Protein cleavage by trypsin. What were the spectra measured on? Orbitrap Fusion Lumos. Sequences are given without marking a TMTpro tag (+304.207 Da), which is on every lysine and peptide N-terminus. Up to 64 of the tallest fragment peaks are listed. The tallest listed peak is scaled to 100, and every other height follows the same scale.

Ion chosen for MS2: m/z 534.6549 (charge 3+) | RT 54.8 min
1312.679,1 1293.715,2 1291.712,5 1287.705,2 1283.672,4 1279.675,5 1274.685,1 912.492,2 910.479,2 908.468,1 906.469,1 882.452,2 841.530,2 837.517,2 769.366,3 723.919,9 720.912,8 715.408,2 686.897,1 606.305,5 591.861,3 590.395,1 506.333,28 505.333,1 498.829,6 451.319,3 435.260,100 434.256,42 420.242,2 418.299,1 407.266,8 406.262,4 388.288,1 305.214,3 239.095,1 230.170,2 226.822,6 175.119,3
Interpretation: DADYLIKR
ID confidence: high
Explained intensity: 10% | Backbone bonds with an ion: 5 of 7 | Order not shown by the fragments: A2-D3, I6-K7
Matched peaks:
1312.679,1[?] 1293.715,2[?] 1291.712,5[?] 1287.705,2[?] 1283.672,4[?] 1279.675,5[?] 1274.685,1[?] 912.492,2[?] 910.479,2[?] 908.468,1[?] 906.469,1[?] 882.452,2[b5] 841.530,2[?] 837.517,2[?] 769.366,3[b4] 723.919,9[?] 720.912,8[?] 715.408,2[?] 686.897,1[?] 606.305,5[b3] 591.861,3[y7^2] 590.395,1[y2-NH3] 506.333,28[?] 505.333,1[?] 498.829,6[y5^2] 451.319,3[?] 435.260,100[?] 434.256,42[?] 420.242,2[b1] 418.299,1[?] 407.266,8[?] 406.262,4[?] 388.288,1[?] 305.214,3[cleaved tag] 239.095,1[?] 230.170,2[?] 226.822,6[?] 175.119,3[y1]